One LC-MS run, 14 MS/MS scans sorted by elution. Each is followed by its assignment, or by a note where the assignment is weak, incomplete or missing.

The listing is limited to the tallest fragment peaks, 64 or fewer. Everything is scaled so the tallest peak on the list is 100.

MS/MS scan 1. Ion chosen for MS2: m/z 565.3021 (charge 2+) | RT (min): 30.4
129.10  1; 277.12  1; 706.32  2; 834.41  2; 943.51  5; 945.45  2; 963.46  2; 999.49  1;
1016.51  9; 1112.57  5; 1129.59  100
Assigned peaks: no ion series assigned
ID: unidentified

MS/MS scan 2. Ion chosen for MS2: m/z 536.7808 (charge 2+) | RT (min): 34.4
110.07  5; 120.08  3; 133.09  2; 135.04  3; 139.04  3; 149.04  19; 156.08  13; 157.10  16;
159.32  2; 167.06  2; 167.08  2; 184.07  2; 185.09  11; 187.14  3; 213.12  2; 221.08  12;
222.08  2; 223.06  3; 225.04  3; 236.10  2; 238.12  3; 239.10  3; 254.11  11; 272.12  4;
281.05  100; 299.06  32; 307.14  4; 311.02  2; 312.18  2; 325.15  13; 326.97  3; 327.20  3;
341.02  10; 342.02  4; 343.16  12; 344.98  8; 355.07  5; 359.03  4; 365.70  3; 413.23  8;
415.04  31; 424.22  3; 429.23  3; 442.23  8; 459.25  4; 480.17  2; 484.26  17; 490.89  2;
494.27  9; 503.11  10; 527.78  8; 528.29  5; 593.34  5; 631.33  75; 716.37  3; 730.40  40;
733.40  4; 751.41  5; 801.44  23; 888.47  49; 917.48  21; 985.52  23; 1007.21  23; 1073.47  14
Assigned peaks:
  156.08 y1 +H
  312.18 y2 +R
  413.23 y3 +T
  484.26 y4 +A
  631.33 y5 +F
  730.40 y6 +V
  365.70 y6++
  801.44 y7 +A
  888.47 y8 +S
  985.52 y9 +P
  185.09 b2 +SP
  272.12 b3 +S
  343.16 b4 +A
  442.23 b5 +V
  917.48 b9
  459.25 b9++
  167.08 b2-H2O
  254.11 b3-H2O
  325.15 b4-H2O
  424.22 b5-H2O
  157.10 a2
  527.78 p-H2O++
  110.07 immonium H
  120.08 immonium F
ID: SPSAVFATRH
Est. probability: 99%

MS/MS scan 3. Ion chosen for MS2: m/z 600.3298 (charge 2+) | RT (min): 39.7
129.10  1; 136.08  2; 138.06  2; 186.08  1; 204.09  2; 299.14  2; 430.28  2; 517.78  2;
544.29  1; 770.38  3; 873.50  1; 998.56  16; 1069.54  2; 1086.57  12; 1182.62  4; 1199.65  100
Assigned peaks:
  430.28 y4
  770.38 b6
  1199.65 p
ID: RQLQEDAARL
Est. probability: 60%

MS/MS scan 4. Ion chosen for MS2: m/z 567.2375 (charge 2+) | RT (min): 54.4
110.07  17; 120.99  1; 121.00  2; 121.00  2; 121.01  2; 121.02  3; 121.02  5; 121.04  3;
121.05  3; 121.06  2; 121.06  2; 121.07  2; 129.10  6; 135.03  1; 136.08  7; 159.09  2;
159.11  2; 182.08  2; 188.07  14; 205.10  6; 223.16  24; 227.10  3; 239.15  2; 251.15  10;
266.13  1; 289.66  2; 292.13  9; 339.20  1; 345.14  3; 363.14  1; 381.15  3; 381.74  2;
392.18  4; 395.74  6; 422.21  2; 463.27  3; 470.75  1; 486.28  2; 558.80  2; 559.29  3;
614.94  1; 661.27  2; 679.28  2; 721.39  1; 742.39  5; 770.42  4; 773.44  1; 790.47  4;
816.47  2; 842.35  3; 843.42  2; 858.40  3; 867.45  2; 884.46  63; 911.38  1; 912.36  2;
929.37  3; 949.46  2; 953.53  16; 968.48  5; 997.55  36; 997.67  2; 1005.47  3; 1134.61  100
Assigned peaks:
  205.10 y1 +W
  292.13 y2 +S
  266.13 b2 +HQ
  381.15 b3 +D
  679.28 b6 +PNS
  842.35 b7 +Y
  929.37 b8 +S
  363.14 b3-H2O
  661.27 b6-H2O
  110.07 immonium H
  136.08 immonium Y
  159.09 immonium W
ID: HQDPNSYSW
Est. probability: 90%
Further peaks fit a co-eluting peptide: HINGRVLYY, charge 2, m/z 567.81; its peaks: y1 182.08, b2 251.15, y2 345.14, y6 770.42, b7 790.47, y7 884.46, b8 953.53, y8 997.55

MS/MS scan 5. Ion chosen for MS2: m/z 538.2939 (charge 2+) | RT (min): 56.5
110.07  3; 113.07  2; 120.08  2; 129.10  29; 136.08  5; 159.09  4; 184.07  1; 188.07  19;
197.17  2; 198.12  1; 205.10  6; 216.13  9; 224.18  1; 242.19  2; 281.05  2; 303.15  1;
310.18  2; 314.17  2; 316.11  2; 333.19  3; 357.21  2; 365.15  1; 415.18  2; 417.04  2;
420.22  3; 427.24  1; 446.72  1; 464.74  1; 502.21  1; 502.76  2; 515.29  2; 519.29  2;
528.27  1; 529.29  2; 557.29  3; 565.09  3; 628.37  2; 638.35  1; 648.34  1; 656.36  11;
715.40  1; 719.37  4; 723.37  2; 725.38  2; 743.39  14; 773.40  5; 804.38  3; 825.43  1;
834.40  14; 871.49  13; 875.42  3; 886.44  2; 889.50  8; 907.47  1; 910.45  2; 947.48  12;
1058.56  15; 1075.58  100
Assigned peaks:
  205.10 y1 +W
  333.19 y2 +K
  420.22 y3 +S
  519.29 y4 +V
  648.34 y5 +E
  719.37 y6 +A
  834.40 y7 +D
  947.48 y8 +L
  242.19 b2 +KL
  357.21 b3 +D
  557.29 b5 +AE
  656.36 b6 +V
  743.39 b7 +S
  871.49 b8 +K
  224.18 b2-H2O
  638.35 b6-H2O
  725.38 b7-H2O
  427.24 b8-H2O++
  628.37 a6
  715.40 a7
  529.29 p-H2O++
  1075.58 p
  316.11 internal DAE
  415.18 internal DAEV
  159.09 immonium W
ID: KLDAEVSKW
Est. probability: 99%

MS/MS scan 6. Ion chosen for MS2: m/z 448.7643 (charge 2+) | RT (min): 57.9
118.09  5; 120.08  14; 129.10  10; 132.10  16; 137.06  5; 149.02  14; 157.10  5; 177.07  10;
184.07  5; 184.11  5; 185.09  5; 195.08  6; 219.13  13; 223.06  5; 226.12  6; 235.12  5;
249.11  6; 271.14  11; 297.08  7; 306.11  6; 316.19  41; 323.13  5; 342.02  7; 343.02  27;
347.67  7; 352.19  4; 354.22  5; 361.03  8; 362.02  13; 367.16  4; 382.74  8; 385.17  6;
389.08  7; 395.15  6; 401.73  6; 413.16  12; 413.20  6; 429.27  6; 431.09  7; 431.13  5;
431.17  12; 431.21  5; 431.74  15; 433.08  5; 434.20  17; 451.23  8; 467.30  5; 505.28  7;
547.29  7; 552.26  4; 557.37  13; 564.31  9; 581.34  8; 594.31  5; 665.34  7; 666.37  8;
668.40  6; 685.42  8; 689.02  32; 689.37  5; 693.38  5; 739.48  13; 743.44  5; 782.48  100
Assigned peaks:
  132.10 y1 +L
  219.13 y2 +S
  316.19 y3 +P
  429.27 y4 +L
  557.37 y5 +K
  685.42 y6 +Q
  782.48 y7 +P
  581.34 b5
  668.40 y6-NH3
  382.74 y7-H2O++
  195.08 b2-NH3
  323.13 b3-NH3
  451.23 b4-NH3
  226.12 b4-NH3++
  564.31 b5-NH3
  184.11 a2
  354.22 internal PQK
  467.30 internal PQKL
ID: NPQKLPSL
Est. probability: 99%

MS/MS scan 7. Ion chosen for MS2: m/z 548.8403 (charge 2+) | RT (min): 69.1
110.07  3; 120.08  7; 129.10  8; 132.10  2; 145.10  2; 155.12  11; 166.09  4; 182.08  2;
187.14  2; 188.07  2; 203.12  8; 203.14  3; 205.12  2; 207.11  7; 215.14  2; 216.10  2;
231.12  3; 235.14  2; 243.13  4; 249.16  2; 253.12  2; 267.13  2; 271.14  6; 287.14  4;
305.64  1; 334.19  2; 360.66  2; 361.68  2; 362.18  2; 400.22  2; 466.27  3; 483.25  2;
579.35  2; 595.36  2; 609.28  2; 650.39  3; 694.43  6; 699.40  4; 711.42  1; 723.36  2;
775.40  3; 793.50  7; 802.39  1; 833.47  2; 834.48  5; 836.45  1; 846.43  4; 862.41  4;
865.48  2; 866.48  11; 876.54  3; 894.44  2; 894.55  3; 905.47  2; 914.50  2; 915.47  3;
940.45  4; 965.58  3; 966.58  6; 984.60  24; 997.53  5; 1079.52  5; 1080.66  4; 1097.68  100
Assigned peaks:
  132.10 y1 +L
  203.14 y2 +A
  595.36 b6
  694.43 b7 +V
  793.50 b8 +V
  894.55 b9 +T
  965.58 b10 +A
  876.54 b9-H2O
ID: KPIAGQVVTAL
Est. probability: 90%
Further peaks fit a co-eluting peptide: VMSQALKATF, charge 2, m/z 548.30; its peaks: y1 166.09, b2 231.12, y2 267.13, y4 466.27, y5 579.35, y6 650.39, y8 865.48

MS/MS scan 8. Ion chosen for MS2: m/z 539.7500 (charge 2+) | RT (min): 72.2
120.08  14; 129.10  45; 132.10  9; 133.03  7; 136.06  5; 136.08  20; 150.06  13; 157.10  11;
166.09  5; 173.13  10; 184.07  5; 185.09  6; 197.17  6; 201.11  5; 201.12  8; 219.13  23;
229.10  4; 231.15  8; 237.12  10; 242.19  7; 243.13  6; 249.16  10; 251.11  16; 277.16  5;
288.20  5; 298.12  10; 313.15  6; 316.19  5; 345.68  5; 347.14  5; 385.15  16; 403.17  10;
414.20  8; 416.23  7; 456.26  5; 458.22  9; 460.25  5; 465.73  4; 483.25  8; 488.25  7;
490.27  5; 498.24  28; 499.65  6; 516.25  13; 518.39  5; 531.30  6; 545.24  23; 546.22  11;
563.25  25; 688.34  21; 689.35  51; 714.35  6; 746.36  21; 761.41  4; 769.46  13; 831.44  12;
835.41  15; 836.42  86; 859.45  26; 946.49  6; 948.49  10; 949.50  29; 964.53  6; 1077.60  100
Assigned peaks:
  150.06 y1 +M
  251.11 y2 +T
  563.25 y5 +PTN
  185.09 b2 +SP
  403.17 b4 +MS
  516.25 b5 +I
  714.35 b7 +PT
  347.14 y3-H2O
  545.24 y5-H2O
  546.22 y5-NH3
  298.12 b3-H2O
  385.15 b4-H2O
  498.24 b5-H2O
  157.10 a2
  488.25 a5
  313.15 internal PTN
  414.20 internal PTNT
ID: SPMSIPTNTM
Est. probability: 99%

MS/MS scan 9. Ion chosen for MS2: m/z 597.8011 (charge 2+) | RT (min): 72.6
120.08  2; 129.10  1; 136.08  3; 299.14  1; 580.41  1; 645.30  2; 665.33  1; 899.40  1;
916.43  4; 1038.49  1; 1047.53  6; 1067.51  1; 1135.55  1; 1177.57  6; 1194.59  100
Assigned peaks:
  665.33 y5
  1038.49 y8 +MLE
  645.30 b5
  916.43 b7 +RD
  899.40 b7-NH3
  1194.59 p
  120.08 immonium F
ID: RMLEDRDLF
Est. probability: 90%

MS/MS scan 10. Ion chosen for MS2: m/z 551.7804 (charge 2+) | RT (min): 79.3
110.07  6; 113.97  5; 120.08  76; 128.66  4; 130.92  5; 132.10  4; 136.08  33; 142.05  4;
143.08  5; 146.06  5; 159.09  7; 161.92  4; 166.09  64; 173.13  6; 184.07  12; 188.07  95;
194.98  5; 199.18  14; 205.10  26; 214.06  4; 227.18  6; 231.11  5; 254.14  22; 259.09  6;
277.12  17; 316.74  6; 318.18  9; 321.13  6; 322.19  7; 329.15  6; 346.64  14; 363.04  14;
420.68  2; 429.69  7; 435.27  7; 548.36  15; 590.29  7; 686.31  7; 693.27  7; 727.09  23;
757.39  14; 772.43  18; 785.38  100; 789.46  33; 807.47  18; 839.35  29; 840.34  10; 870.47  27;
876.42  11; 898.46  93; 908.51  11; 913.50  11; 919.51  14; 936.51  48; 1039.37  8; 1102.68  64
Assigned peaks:
  205.10 b2 +GF
  318.18 b3 +L
  785.38 b8
  898.46 b9 +L
  757.39 a8
  870.47 a9
  110.07 immonium H
  120.08 immonium F
  159.09 immonium W
ID: GFLHGGLCLW
Est. probability: 90%

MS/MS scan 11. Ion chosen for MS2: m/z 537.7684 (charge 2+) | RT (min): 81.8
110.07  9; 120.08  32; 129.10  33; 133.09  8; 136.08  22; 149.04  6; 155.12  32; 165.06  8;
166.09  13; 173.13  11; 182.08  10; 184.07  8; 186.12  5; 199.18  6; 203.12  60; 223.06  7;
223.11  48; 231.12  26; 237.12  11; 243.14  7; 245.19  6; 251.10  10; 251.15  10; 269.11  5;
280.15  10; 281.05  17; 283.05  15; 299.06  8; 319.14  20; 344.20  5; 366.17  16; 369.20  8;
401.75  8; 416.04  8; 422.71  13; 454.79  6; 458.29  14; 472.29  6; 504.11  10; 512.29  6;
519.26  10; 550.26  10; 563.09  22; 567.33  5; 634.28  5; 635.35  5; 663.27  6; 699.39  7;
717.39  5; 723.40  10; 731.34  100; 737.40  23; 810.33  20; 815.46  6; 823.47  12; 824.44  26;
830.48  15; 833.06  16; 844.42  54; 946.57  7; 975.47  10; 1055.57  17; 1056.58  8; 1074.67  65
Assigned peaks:
  182.08 y1 +Y
  319.14 y2 +H
  519.26 y4 +SL
  634.28 y5 +D
  731.34 y6 +P
  366.17 y6++
  844.42 y7 +L
  422.71 y7++
  975.47 y8 +M
  231.12 b2 +VM
  344.20 b3 +L
  203.12 a2
  550.26 internal PDSLH
  110.07 immonium H
  136.08 immonium Y
ID: VMLPDSLHY
Est. probability: 99%

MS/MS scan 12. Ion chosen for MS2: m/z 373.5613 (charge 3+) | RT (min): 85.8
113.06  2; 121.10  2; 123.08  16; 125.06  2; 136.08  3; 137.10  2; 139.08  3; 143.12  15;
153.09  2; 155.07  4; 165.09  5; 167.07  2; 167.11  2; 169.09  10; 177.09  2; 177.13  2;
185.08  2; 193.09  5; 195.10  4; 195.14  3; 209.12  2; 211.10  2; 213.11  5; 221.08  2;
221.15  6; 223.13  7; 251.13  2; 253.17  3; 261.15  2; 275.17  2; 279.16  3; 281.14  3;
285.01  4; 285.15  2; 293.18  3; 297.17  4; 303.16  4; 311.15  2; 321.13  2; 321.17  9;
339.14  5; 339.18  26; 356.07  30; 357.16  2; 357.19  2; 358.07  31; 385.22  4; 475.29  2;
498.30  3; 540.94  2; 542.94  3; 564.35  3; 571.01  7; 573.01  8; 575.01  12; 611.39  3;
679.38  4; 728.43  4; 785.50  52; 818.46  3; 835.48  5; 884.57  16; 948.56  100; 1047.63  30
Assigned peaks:
  564.35 y4
  679.38 y5 +D
  835.48 y6 +R
  948.56 y7 +L
  1047.63 y8 +V
  818.46 y6-NH3
  143.12 a2
  385.22 internal LRD
  498.30 internal LRDL
  136.08 immonium Y
ID: AVLRDLLRY
Est. probability: 99%

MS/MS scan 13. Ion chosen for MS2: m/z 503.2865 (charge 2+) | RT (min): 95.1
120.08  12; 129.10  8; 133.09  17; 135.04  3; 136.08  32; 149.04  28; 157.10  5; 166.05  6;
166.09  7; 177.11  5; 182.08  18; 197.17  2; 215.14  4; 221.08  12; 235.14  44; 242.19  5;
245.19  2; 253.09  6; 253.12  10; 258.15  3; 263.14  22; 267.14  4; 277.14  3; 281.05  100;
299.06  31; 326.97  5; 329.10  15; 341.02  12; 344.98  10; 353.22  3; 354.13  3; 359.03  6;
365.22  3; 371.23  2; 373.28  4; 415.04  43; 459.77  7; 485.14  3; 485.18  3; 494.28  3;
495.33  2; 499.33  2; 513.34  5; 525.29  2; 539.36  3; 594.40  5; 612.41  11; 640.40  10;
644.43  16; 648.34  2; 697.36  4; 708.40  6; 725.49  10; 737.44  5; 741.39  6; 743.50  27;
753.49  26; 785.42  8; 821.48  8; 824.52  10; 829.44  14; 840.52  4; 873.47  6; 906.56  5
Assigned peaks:
  166.05 y1 +M(+15.99)
  253.09 y2 +S
  354.13 y3 +T
  708.40 y6 +KLL
  821.48 y7 +L
  459.77 y8++ +P
  539.36 b5
  753.49 b7 +LT
  840.52 b8 +S
  157.10 a2
  725.49 a7
  494.28 p-H2O++
ID: SPLKLLTSM(+15.99)
Est. probability: 90%

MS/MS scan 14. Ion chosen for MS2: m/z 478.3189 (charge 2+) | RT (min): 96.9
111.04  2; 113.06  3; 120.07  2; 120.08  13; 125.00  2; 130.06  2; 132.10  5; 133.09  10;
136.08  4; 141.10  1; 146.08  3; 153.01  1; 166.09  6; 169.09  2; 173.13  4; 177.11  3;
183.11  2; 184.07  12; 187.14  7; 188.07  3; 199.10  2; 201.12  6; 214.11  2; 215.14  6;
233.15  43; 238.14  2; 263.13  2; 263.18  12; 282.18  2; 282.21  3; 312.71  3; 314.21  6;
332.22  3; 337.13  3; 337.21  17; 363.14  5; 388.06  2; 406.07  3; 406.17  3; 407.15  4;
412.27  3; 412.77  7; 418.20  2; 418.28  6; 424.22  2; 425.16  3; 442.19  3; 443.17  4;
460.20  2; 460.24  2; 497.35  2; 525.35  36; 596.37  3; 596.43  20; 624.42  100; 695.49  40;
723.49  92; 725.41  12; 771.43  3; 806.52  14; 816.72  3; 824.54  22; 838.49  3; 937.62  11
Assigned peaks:
  132.10 y1 +L
  233.15 y2 +T
  332.22 y3 +V
  412.27 b4
  525.35 b5 +L
  624.42 b6 +V
  312.71 b6++
  723.49 b7 +V
  824.54 b8 +T
  412.77 b8++
  215.14 y2-H2O
  314.21 y3-H2O
  806.52 b8-H2O
  497.35 a5
  596.43 a6
  695.49 a7
  173.13 internal VT-CO
  183.11 internal VT-H2O
  201.12 internal VT
ID: RALALVVTL
Est. probability: 99%

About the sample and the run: Material from Homo sapiens was analysed. Sample conditions: material: primary tumor tissue (colon); clinical group: mucinous adenocarcinoma; extract: HLA class I peptides (W6/32 immunoprecipitation). These peptides were analyzed without prior protease digestion. Instrument: Orbitrap Ascend.